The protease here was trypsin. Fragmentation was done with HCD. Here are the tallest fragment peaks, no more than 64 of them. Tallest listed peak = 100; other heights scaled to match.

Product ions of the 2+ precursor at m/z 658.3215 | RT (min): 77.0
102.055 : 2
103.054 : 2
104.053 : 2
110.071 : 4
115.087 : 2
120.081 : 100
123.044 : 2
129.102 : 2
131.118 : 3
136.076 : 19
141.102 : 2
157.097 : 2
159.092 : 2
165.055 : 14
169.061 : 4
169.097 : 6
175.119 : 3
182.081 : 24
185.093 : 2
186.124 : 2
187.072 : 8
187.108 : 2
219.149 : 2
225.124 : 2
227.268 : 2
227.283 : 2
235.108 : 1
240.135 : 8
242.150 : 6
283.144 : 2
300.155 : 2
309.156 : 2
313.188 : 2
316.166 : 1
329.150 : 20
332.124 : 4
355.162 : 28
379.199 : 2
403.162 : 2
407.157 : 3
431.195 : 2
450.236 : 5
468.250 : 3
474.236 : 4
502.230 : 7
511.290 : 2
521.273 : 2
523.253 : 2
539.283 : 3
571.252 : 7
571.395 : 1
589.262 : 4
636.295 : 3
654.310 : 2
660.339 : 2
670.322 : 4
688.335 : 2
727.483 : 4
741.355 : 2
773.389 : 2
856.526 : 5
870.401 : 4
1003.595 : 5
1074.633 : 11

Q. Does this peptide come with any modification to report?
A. No reportable modification.

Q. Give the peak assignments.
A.
ion	m/z
imm. F	120.081
PAAD internal	355.162
y(1)	182.081
y(2)	329.150
imm. Y	136.076
PAA internal	240.135
b(2)	187.072
PAADF internal	502.230
PA internal	169.097
b(5)-18	450.236
PAADFS internal	589.262
b(2)-18	169.061
b(9)-18	870.401
b(6)	539.283
b(5)	468.250
b(7)-18	636.295
PA-28 internal	141.102
b(4)-18	379.199
a(1)	102.055
b(7)	654.310
a(6)	511.290
b(6)-18	521.273
SV internal	187.108
b(3)	300.155
FS internal	235.108

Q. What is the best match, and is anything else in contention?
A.
1. EGLPAADFSVFY, highly likely, 90%

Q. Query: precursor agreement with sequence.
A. The calculated m/z comes out at 658.3139, for an error of +11.6 ppm.

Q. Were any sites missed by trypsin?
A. No missed cleavages.

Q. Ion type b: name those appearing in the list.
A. b2, b3, b5, b6 and b7.

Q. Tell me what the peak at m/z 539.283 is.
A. The m/z 539.283 peak is b(6), meaning the first 6 residues (EGLPAA), charge 1+.